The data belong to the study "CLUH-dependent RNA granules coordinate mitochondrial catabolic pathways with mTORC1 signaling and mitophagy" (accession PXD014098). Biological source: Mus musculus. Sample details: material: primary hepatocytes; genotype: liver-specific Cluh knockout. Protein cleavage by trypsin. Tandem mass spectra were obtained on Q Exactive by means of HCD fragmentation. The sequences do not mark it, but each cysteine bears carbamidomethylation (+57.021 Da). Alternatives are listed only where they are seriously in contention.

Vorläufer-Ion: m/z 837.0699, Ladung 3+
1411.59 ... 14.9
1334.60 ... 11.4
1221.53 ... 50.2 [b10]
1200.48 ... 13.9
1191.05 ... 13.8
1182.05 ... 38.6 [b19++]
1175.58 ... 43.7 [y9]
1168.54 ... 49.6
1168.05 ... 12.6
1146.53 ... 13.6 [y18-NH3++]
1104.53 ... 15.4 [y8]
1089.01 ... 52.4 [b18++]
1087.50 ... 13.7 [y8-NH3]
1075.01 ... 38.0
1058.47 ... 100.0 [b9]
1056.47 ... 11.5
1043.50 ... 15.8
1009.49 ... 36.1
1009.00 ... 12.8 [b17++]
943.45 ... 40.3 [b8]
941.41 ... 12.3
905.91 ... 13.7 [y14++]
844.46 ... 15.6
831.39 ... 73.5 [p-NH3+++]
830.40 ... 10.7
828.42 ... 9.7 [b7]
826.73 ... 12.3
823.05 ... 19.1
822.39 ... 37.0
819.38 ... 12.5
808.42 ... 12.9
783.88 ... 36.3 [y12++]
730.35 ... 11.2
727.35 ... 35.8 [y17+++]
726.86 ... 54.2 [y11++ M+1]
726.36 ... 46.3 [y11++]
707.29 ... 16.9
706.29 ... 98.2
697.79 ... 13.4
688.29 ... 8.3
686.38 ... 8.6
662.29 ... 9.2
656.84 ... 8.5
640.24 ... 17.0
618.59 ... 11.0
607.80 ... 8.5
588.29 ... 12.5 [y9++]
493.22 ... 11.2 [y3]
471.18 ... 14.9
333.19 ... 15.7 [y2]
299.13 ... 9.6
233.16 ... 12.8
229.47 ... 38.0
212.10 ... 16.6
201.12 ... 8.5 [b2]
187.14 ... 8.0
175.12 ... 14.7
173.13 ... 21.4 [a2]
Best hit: TVERNVEDDYIANLRNNCWK
Probability: 0.99
Modifications: only the fixed ones
Calculated monoisotopic mass: 2508.1816 Da
Error: +2.5 ppm
Source protein: DnaJ homolog subfamily B member 12 (Dnajb12, Q9QYI4)
Protein's organism: Mus musculus
Order taken from the database: T1-V2, R4-V6, N13-N17